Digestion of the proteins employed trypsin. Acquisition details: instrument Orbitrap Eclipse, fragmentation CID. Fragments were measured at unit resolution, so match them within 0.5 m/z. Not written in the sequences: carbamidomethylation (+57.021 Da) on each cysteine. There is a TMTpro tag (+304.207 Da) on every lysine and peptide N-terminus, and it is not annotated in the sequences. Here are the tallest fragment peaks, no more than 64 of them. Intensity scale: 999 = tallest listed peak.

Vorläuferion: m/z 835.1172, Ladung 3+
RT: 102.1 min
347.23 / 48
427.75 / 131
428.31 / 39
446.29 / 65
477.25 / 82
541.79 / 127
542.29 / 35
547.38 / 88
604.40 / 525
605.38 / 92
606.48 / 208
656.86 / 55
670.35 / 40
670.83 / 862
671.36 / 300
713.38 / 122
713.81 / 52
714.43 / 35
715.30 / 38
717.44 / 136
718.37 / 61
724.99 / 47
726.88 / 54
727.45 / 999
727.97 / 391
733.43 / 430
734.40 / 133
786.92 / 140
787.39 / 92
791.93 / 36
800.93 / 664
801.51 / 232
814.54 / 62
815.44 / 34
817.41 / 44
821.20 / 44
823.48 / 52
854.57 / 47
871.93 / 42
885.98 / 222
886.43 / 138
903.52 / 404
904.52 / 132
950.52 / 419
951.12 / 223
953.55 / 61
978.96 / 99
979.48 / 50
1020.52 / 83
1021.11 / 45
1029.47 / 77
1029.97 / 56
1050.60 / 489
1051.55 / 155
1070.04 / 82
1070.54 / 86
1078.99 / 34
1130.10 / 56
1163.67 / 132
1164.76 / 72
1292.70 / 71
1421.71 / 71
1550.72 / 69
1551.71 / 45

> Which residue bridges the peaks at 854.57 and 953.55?
Gap of 98.98 observed, consistent with residue mass 99.07 for valine (V).

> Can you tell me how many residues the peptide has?
Number of residues: 20.

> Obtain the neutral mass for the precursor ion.
Mass (neutral) 2502.330 Da, computed as (m/z − 1.00728) × 3.

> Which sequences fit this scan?
LALDHVEEELFAVEGTVTAR (99%)

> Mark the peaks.
347.23 is y3 +TAR, 446.29 is y4 +V, 547.38 is y5 +T, 604.40 is y6 +G, 733.43 is y7 +E, 903.52 is y9 +AV, 1050.60 is y10 +F, 1163.67 is y11 +L, 1292.70 is y12 +E, 1421.71 is y13 +E, 1550.72 is y14 +E, 717.44 is b4, 854.57 is b5 +H, 427.75 is b5²⁺, 953.55 is b6 +V, 477.25 is b6²⁺, 541.79 is b7²⁺ +E, 606.48 is b8²⁺ +E, 670.83 is b9²⁺ +E, 727.45 is b10²⁺ +L, 800.93 is b11²⁺ +F, 885.98 is b13²⁺ +AV, 950.52 is b14²⁺ +E, 978.96 is b15²⁺ +G, 1029.47 is b16²⁺ +T, 1130.10 is b18²⁺ +VT, 814.54 is y8-H2O, 791.93 is b11-H2O²⁺, 1020.52 is b16-H2O²⁺, 1070.04 is b17-H2O²⁺, 605.38 is y6+i, 718.37 is b4+i, 734.40 is y7+i, 904.52 is y9+i, 1051.55 is y10+i, 1164.76 is y11+i, 1551.71 is y14+i